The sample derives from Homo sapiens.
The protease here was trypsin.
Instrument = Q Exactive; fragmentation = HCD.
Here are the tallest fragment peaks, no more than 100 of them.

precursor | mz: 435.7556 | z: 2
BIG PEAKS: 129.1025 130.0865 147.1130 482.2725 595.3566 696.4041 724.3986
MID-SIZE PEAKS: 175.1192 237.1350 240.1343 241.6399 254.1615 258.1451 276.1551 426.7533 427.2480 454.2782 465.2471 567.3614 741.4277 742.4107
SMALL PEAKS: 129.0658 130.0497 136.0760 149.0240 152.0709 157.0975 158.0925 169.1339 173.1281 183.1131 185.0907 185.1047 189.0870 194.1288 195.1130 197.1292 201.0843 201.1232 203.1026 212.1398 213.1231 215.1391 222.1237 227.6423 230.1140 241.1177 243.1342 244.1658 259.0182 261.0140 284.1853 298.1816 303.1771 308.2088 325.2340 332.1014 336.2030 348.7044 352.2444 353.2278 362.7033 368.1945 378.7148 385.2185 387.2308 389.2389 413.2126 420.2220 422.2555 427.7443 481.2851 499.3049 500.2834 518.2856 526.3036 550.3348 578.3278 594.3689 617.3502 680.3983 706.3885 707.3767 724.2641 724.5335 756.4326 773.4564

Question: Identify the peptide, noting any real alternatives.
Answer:
  PRVELEK - secure

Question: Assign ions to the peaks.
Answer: 129.1025: y1-H2O, 130.0865: y1-NH3, 147.1130: y1, 215.1391: internal-EL-CO, 237.1350: b2-NH3, 241.6399: b4++, 243.1342: internal-EL, 254.1615: b2, 258.1451: y2-H2O, 276.1551: y2, 298.1816: b5++, 325.2340: a3, 336.2030: b3-NH3, 353.2278: b3, 362.7033: b6++, 378.7148: y6-NH3++, 385.2185: internal-RVE, 387.2308: y6++, 389.2389: y3, 426.7533: p-H2O++, 454.2782: a4, 465.2471: b4-NH3, 482.2725: b4, 518.2856: y4, 567.3614: a5, 578.3278: b5-NH3, 595.3566: b5, 617.3502: y5, 696.4041: a6, 706.3885: b6-H2O, 707.3767: b6-NH3, 724.3986: b6, 756.4326: y6-NH3, 773.4564: y6

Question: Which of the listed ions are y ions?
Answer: y1, y2, y3, y4, y5 and y6.